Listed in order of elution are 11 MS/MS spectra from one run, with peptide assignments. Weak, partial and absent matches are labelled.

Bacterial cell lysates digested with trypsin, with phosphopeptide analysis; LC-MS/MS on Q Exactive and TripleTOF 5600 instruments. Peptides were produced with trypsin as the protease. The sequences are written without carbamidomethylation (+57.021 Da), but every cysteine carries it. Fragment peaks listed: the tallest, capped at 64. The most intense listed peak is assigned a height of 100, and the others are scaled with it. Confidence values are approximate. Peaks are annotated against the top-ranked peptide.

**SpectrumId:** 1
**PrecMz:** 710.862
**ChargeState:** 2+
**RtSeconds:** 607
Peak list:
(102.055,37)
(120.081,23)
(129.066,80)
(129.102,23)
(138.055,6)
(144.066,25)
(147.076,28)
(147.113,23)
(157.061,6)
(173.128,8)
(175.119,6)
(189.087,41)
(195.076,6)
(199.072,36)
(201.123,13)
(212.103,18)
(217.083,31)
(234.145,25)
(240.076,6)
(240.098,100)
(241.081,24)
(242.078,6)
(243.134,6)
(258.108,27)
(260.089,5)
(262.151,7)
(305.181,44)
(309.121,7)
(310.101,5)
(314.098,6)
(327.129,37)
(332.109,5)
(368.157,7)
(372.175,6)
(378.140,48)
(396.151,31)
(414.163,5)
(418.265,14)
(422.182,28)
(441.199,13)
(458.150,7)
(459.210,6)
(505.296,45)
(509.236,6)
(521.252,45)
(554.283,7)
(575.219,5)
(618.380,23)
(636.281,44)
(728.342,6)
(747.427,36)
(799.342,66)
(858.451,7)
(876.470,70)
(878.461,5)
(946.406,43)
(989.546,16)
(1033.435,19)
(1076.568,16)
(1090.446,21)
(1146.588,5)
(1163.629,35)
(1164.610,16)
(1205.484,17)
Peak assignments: y1 +K (147.11); y2 +S (234.15); y3 +A (305.18); y4 +I (418.27); y5 +S (505.30); y6 +I (618.38); y7 +E (747.43); y8 +E (876.47); y9 +I (989.55); b2 +EQ (258.11); y1-H2O (129.10); y8-H2O (858.45); y11-NH3 (1146.59); b2-H2O (240.10); b2-NH3 (241.08); b3-H2O (327.13); b4-H2O (414.16); a1 (102.06); internal-SI-CO (173.13); internal-SI (201.12); internal-IE (243.13); internal-IEE (372.18); internal-SIEE (459.21)
Candidates:
#1 EQSSIEEISIASK (prob. 99%)
Modified residues: none | Monoisotopic mass: 1419.7093 Da | Share of listed intensity explained: 42% | Measured neutral mass: 1419.709 Da | Order not shown by the fragments: E1-Q2

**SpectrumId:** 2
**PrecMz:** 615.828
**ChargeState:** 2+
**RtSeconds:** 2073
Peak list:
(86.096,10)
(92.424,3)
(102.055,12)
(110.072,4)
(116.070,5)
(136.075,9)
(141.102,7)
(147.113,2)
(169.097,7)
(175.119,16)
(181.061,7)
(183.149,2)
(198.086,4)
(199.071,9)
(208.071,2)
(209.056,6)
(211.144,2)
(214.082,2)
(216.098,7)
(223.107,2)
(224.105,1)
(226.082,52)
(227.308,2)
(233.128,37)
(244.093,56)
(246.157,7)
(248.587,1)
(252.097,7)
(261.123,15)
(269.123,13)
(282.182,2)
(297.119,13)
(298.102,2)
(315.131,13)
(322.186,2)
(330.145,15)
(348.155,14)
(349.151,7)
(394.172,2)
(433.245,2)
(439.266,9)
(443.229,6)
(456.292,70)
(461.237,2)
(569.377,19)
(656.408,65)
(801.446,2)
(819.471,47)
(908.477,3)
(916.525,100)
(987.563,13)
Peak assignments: y1 +R (175.12); y2 +A (246.16); y4 +PI (456.29); y5 +L (569.38); y6 +S (656.41); y7 +Y (819.47); y8 +P (916.53); y9 +A (987.56); b2 +EN (244.09); b3 +A (315.13); y4-NH3 (439.27); b2-H2O (226.08); b3-H2O (297.12); b3-NH3 (298.10); b4-H2O (394.17); a1 (102.06); a2 (216.10); internal-AP-CO (141.10); internal-AP (169.10); internal-LP-CO (183.15); internal-LP (211.14); internal-PY-CO (233.13); internal-PY (261.12); internal-PIA (282.18); internal-PYS-H2O (330.15); internal-PYS (348.16); internal-PYSL (461.24); imm L/I (86.10); imm Y (136.08)
Candidates:
#1 ENAPYSLPIAR (prob. 99%)
Modified residues: none | Monoisotopic mass: 1229.6404 Da | Share of listed intensity explained: 87% | Measured neutral mass: 1229.641 Da | Order not shown by the fragments: E1-N2, P8-I9

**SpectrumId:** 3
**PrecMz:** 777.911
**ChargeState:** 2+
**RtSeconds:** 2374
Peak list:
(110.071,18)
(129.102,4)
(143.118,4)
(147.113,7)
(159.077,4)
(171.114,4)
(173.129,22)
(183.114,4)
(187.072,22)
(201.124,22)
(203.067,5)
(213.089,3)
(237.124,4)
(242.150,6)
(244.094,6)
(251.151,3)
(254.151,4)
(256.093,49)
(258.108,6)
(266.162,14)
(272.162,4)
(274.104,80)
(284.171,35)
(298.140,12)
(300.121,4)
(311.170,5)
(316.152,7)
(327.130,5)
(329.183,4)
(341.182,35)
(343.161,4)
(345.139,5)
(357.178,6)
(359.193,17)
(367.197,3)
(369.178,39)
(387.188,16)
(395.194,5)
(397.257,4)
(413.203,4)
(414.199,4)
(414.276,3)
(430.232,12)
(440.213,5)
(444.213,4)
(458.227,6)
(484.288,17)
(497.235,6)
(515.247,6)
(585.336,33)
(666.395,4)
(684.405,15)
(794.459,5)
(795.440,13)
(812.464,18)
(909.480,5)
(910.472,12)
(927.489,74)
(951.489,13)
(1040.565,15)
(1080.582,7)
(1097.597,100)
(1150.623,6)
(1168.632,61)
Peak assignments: y1 +K (147.11); y2 +H (284.17); y3 +L (397.26); y4 +S (484.29); y5 +T (585.34); y6 +V (684.41); y7 +Q (812.46); y8 +D (927.49); y10 +GI (1097.60); y11 +A (1168.63); b2 +AD (187.07); b3 +S (274.10); b4 +L (387.19); b5 +A (458.23); b6 +G (515.25); y1-H2O (129.10); y2-H2O (266.16); y6-H2O (666.40); y7-H2O (794.46); y7-NH3 (795.44); y8-H2O (909.48); y8-NH3 (910.47); y11-H2O (1150.62); b3-H2O (256.09); b4-H2O (369.18); b5-H2O (440.21); b6-H2O (497.24); a2 (159.08); a4 (359.19); a5 (430.23); internal-GI-CO (143.12); internal-GI (171.11); internal-SL-CO (173.13); internal-SL-H2O (183.11); internal-SL (201.12); internal-DS (203.07); internal-LAG (242.15); internal-DQ (244.09); internal-LH (251.15); internal-SLA-H2O (254.15); internal-SLA (272.16); internal-DSL-H2O (298.14); internal-QVT-H2O (311.17); internal-DSL (316.15); internal-QVT (329.18); internal-DQV (343.16); internal-IDQ (357.18); internal-GIDQ (414.20); internal-DQVT (444.21); imm H (110.07)
Candidates:
#1 ADSLAGIDQVTSLHK (prob. 99%)
Modified residues: none | Monoisotopic mass: 1553.8049 Da | Share of listed intensity explained: 88% | Measured neutral mass: 1553.807 Da | Order not shown by the fragments: A1-D2

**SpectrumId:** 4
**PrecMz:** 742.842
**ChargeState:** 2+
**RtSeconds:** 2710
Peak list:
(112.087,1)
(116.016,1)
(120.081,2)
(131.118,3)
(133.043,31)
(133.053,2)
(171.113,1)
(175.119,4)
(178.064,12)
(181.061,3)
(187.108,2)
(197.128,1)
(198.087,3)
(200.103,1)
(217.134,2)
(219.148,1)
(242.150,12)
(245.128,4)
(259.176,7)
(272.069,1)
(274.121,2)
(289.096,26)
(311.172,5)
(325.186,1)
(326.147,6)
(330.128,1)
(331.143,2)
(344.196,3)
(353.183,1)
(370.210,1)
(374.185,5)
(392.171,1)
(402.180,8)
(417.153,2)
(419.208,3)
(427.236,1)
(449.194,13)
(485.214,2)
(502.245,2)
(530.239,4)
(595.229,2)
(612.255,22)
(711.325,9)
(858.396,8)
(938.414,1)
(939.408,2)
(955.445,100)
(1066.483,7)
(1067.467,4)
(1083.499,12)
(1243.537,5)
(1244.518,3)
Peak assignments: y8 (955.45); y9 +Q (1083.50); b5 (530.24); y8-NH3 (938.41); y9-NH3 (1066.48); imm F (120.08); y8-NH3+i (939.41)
Candidates:
#1 DAQSQAYANFNQK (prob. 60%)
#2 anything else (prob. 40%)
Measured neutral mass: 1483.669 Da

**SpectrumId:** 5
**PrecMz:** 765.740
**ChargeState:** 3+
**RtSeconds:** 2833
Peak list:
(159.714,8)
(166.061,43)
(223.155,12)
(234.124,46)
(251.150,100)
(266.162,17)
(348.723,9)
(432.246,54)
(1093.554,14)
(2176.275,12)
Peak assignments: y4 (432.25); y9 (1093.55); b2 +IH (251.15); a2 (223.16); internal-HK (266.16)
Candidates:
#1 IHKPGYGVHNVFINWTPTSK (prob. 60%)
#2 anything else (prob. 40%)
Measured neutral mass: 2294.198 Da

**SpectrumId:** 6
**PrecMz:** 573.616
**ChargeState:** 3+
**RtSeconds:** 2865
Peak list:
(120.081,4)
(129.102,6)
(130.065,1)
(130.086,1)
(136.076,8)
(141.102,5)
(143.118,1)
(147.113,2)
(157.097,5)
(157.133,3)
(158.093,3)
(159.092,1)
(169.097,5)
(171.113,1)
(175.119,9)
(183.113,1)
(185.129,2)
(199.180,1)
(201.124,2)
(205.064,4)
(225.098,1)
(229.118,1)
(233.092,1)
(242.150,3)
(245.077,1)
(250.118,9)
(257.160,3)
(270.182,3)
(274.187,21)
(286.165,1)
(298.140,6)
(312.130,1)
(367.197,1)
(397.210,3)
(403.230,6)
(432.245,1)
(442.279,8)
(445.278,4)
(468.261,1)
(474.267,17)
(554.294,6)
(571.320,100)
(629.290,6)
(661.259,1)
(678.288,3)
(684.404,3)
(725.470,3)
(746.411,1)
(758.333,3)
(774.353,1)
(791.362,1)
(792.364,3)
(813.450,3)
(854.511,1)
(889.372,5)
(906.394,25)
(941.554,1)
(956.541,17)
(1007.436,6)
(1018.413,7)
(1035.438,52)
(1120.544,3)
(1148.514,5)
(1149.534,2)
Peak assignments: y1 +R (175.12); y2 +V (274.19); y3 +E (403.23); y4 +A (474.27); y5 +P (571.32); y5^2 (286.17); y6 +I (684.40); y7 +E (813.45); b5 (678.29); b6 +L (791.36); b7 +D (906.39); b8 +E (1035.44); b9 +I (1148.51); y1-NH3 (158.09); y2-NH3 (257.16); y5-NH3 (554.29); b5-NH3 (661.26); b7-NH3 (889.37); b8-NH3 (1018.41); a2 (250.12); a8 (1007.44); internal-PA-CO (141.10); internal-PA (169.10); internal-DL-CO (201.12); internal-DL (229.12); internal-DE (245.08); internal-PAE (298.14); internal-PAEV (397.21); imm Y (136.08); b9+i (1149.53)
Candidates:
#1 NYERDLDEIPAEVR (prob. 99%)
Modified residues: none | Monoisotopic mass: 1717.8271 Da | Share of listed intensity explained: 76% | Measured neutral mass: 1717.826 Da | Order not shown by the fragments: N1-D5

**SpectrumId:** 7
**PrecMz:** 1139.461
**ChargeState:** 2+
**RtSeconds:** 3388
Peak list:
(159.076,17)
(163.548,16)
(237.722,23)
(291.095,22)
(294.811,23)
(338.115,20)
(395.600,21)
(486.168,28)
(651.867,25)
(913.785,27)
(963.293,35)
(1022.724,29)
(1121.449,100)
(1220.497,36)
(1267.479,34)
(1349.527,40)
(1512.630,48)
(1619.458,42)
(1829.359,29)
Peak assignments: y9 (1121.45); y10 +V (1220.50); y11 +E (1349.53); y12 +Y (1512.63); a2 (159.08)
Candidates:
#1 DASNSQYYEVDSEEGEWNR (prob. 60%)
#2 anything else (prob. 40%)
Measured neutral mass: 2276.907 Da

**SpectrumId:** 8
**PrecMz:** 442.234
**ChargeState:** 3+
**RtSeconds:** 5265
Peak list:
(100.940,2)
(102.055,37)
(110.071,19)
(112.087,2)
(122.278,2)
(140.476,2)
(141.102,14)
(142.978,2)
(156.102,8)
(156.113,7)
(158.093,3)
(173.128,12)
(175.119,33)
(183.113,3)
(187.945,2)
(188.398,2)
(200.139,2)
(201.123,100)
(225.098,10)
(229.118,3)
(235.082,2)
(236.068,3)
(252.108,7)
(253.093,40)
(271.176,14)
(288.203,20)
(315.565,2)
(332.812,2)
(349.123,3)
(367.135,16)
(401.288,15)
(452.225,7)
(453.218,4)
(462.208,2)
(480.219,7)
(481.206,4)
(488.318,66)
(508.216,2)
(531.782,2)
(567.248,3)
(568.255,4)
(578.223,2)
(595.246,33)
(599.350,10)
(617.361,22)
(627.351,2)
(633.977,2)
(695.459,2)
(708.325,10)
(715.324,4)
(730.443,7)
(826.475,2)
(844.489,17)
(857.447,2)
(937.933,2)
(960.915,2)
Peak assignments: y1 +R (175.12); y2 +I (288.20); y3 +I (401.29); y4 +S (488.32); y5 +E (617.36); y6 +I (730.44); y7 +N (844.49); b2 +DI (229.12); b4 +DH (481.21); b5 +N (595.25); b6 +I (708.33); y1-NH3 (158.09); y2-NH3 (271.18); y5-H2O (599.35); y7-H2O (826.48); b5-NH3 (578.22); a2 (201.12); a5 (567.25); internal-DH-CO (225.10); internal-HN (252.11); internal-DH (253.09); internal-DHN (367.14); internal-IDHN (480.22); imm E (102.06); imm H (110.07); imm R-NH3 (112.09)
Candidates:
#1 DIDHNIESIIR (prob. 99%)
Modified residues: none | Monoisotopic mass: 1323.6783 Da | Share of listed intensity explained: 82% | Measured neutral mass: 1323.680 Da | Order not shown by the fragments: D1-I2, D3-H4

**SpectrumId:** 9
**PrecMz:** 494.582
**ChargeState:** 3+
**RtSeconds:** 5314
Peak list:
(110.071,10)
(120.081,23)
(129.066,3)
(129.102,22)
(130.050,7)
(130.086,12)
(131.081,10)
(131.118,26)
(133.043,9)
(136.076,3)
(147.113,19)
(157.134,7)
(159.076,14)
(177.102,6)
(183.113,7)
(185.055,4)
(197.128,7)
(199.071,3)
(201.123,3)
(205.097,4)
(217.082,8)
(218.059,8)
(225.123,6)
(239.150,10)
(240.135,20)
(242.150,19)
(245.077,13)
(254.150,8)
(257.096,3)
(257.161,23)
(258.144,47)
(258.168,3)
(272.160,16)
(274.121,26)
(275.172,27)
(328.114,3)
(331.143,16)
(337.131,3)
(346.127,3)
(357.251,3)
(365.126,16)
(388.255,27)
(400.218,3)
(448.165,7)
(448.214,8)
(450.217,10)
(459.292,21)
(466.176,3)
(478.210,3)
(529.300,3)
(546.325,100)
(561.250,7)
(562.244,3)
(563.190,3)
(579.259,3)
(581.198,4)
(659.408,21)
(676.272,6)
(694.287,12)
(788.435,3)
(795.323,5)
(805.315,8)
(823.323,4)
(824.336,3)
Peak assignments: y1 +K (147.11); y2 +Q (275.17); y3 +I (388.26); y4 +A (459.29); y5 +S (546.33); y6 +I (659.41); b2 +LC (274.12); b3 +G (331.14); b4 +F (478.21); b5 +T (579.26); b6 +D (694.29); b7 +E (823.32); y1-H2O (129.10); y1-NH3 (130.09); y2-H2O (257.16); y2-NH3 (258.14); y5-NH3 (529.30); b5-H2O (561.25); b6-H2O (676.27); b7-H2O (805.32); a4 (450.22); a7 (795.32); internal-SA-CO (131.08); internal-SA (159.08); internal-GF-CO (177.10); internal-IS-H2O (183.11); internal-TD-H2O (199.07); internal-IS (201.12); internal-GF (205.10); internal-TD (217.08); internal-CG (218.06); internal-IQ (242.15); internal-DE (245.08); internal-ISA-H2O (254.15); internal-ISA (272.16); internal-TDE-H2O (328.11); internal-TDE (346.13); internal-CGF (365.13); internal-SAIQ (400.22); internal-CGFT (466.18); imm F (120.08); imm C(cam) (133.04); y2-H2O+i (258.17); b5-H2O+i (562.24); b7+i (824.34)
Candidates:
#1 LCGFTDEISAIQK (prob. 99%)
Modified residues: only the fixed ones | Monoisotopic mass: 1480.7232 Da | Share of listed intensity explained: 82% | Measured neutral mass: 1480.724 Da | Order not shown by the fragments: L1-C2

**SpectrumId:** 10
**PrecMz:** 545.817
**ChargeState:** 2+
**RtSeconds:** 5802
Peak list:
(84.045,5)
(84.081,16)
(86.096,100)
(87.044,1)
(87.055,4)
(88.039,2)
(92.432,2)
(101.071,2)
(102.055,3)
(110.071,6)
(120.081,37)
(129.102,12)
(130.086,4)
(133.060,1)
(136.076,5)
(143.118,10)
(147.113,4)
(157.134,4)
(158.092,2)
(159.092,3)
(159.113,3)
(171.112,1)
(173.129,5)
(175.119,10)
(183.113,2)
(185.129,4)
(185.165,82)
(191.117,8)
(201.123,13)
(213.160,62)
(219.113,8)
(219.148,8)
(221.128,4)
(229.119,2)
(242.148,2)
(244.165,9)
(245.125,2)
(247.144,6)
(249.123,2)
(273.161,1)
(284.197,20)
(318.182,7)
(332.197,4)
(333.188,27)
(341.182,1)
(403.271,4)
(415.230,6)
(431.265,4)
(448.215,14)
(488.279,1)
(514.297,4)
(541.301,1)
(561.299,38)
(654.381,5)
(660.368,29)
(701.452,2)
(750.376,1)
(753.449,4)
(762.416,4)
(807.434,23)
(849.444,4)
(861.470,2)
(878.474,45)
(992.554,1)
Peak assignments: y1 +R (175.12); y3 +AS (333.19); y4 +D (448.22); y5 +L (561.30); y6 +V (660.37); y7 +F (807.43); y8 +A (878.47); b2 +VL (213.16); b3 +A (284.20); b4 +F (431.27); y1-NH3 (158.09); y2-NH3 (245.13); a2 (185.17); a4 (403.27); internal-LA-CO (157.13); internal-LA (185.13); internal-AF-CO (191.12); internal-LD-CO (201.12); internal-AF (219.11); internal-FV-CO (219.15); internal-LD (229.12); internal-FV (247.14); internal-AFV (318.18); internal-LAF (332.20); imm L/I (86.10); imm D (88.04); imm F (120.08)
Candidates:
#1 VLAFVLDASR (prob. 99%)
Modified residues: none | Monoisotopic mass: 1089.6182 Da | Share of listed intensity explained: 80% | Measured neutral mass: 1089.619 Da | Order not shown by the fragments: V1-L2, A8-S9

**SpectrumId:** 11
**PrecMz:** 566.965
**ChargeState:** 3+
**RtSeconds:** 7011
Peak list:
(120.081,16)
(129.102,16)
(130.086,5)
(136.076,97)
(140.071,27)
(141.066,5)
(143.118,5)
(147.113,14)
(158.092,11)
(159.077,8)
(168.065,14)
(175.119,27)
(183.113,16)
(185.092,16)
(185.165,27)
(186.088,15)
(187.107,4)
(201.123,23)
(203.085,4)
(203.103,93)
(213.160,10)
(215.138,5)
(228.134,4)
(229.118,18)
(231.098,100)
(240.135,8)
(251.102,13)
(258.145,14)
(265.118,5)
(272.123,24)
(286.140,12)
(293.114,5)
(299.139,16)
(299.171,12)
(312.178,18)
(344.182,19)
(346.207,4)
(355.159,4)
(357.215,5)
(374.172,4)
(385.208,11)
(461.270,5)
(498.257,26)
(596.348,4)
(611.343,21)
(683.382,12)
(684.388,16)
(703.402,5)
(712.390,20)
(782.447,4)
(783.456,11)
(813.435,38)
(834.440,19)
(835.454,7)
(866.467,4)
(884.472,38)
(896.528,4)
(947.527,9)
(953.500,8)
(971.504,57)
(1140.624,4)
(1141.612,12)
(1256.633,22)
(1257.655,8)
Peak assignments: y1 +R (175.12); y2 +H (312.18); y3 +W (498.26); y4 +L (611.34); y5 +T (712.39); y6 +T (813.44); y7 +A (884.47); y8 +S (971.50); y10 +GL (1141.61); y11 +D (1256.63); b2 +TE (231.10); b3 +I (344.18); y1-NH3 (158.09); y7-H2O (866.47); y8-H2O (953.50); a2 (203.10); internal-SA-H2O (141.07); internal-SA (159.08); internal-LS-H2O (183.11); internal-IV-CO (185.17); internal-LS (201.12); internal-IV (213.16); internal-TL (215.14); internal-GLS-H2O (240.14); internal-GLS (258.15); internal-VDG (272.12); internal-DGL (286.14); internal-IVDG (385.21); y11+i (1257.66)
Candidates:
#1 TEIVDGLSATTLWHR (prob. 98%)
Modified residues: none | Monoisotopic mass: 1697.8737 Da | Share of listed intensity explained: 62% | Measured neutral mass: 1697.873 Da | Order not shown by the fragments: T1-E2, G6-L7